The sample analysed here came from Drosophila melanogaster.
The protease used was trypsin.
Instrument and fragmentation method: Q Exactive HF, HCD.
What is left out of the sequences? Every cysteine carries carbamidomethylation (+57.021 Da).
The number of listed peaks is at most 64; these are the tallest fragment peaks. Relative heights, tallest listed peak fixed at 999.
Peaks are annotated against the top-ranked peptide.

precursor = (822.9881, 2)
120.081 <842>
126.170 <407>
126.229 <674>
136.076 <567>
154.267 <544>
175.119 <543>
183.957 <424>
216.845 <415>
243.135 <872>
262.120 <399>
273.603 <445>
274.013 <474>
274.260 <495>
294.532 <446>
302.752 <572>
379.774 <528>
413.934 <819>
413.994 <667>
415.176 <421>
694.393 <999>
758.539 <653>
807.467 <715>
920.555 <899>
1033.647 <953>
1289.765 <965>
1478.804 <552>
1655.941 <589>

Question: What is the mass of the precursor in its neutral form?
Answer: Subtract 1.00728 from the m/z and multiply the result by 2: 1643.962 Da.

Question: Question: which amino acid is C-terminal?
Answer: It is arginine (R).

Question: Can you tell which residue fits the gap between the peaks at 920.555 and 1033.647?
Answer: gap=113.092; residue=leucine or isoleucine (L/I); residue mass=113.084

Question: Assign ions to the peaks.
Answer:
- y1 +R, 175.12
- y6, 694.39
- y7 +L, 807.47
- y8 +L, 920.56
- y9 +L, 1033.65
- y12 +GQA, 1289.77
- b2 +EL, 243.14
- Imm-F, 120.08

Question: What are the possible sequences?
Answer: ELLGQALLLSLAFTR 0.99

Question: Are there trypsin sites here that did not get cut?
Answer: Zero.